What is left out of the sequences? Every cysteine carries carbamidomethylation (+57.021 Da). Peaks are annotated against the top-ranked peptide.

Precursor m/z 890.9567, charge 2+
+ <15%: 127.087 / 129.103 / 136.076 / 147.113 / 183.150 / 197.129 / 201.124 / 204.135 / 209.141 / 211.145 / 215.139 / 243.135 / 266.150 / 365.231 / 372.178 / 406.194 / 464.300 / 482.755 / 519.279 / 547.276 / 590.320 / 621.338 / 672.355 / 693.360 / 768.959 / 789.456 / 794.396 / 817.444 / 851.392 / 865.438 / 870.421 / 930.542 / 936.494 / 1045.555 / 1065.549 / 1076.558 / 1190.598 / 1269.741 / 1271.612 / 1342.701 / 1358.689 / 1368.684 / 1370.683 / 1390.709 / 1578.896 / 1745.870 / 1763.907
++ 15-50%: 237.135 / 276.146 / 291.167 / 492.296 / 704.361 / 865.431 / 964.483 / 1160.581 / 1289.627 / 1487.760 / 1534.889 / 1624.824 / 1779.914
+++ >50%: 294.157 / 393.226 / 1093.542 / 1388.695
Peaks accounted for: 147.113: y1, 204.135: y2, 291.167: y3, 406.194: y4, 519.279: y5, 590.320: y6, 704.361: y7, 817.444: y8, 1045.555: y10, 1160.581: y11, 1289.627: y12, 1388.695: y13, 1487.760: y14, 1624.824: y15, 294.157: b3, 393.226: b4, 492.296: b5, 621.338: b6, 851.392: b8, 964.483: b9, 1271.612: y12-18, 1370.683: y13-18, 276.146: b3-18, 1358.689: b13-17, 129.103: a2, 365.231: a4, 464.300: a5, 936.494: a9, 209.141: internal VH-28, 237.135: internal VH
Sequence: GVHVVEDDLLNALDSGK - 0.99
Monoisotopic mass: 1779.9003 Da
Error: -0.8 ppm
Share of listed intensity explained: 66%
Backbone bonds with an ion: 15 of 16
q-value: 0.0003
Measured neutral mass: 1779.899 Da

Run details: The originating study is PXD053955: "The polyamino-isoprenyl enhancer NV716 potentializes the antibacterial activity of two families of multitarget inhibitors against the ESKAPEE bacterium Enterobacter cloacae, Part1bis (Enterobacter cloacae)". Organism of origin: Enterobacter cloacae. Recorded for this sample: strain: ATCC 23355; material: cell lysate; extract: streptavidin enrichment of click-labelled proteins. enzyme=trypsin. Acquisition was done on Q Exactive Plus. The peak lists were processed by MaxQuant, which moves fragments of known charge to their 1+ m/z.